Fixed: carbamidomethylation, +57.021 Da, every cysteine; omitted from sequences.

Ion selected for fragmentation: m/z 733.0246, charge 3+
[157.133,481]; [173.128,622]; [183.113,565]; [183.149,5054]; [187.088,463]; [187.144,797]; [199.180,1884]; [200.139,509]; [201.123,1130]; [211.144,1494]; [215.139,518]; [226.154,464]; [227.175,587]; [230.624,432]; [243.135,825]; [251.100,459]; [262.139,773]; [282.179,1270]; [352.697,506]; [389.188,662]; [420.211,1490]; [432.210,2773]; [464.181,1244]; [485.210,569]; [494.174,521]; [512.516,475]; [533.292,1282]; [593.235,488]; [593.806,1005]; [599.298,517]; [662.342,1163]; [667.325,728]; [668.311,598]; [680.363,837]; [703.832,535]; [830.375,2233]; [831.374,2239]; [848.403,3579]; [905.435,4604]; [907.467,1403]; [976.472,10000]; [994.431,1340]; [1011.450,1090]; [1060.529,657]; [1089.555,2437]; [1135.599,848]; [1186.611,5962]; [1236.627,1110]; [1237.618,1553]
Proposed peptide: NNQQISYYPIAGWELSADK (confidence 0.99)
Modifications: none | Molecular formula: C99H145N25O32 | Monoisotopic mass: 2196.0487 Da | Intensity explained: 67% | Neutral mass: 2196.052 Da | Order not fixed by the main ion series: N1-Q4, I5-Y8, G12-W13, S16-A17, D18-K19
Peak assignments: 976.472 [y9]; 1186.611 [y11]; 183.149 [internal PI-CO]; 905.435 [y8]; 1089.555 [y10]; 831.374 [b7-NH3]; 830.375 [b7-H2O]; 211.144 [internal PI]; 420.211 [y4]; 994.431 [b8-NH3]; 533.292 [y5]; 282.179 [internal PIA]; 662.342 [y6]; 201.123 [internal IS]; 1011.450 [b8]; 593.806 [y11 2+]; 243.135 [internal EL]; 262.139 [y2]; 667.325 [b6-H2O]; 173.128 [internal IS-CO]; 485.210 [b4]; 183.113 [internal IS-H2O]; 215.139 [internal EL-CO]; 251.100 [internal SY]

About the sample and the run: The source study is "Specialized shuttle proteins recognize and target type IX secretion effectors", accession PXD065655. Species of origin: Flavobacterium johnsoniae. Conditions of this sample: strain: CJ1827 (streptomycin-resistant derivative of ATCC 17061); material: cell lysate; medium: Casitone Yeast Extract (CYE); extract: anti-GFP co-immunoprecipitation after DSSO cross-linking. The sample was digested using trypsin. The mass spectrometer was Q Exactive Plus. Processing: isotope clusters collapsed and converted to charge 1; other peaks left as measured.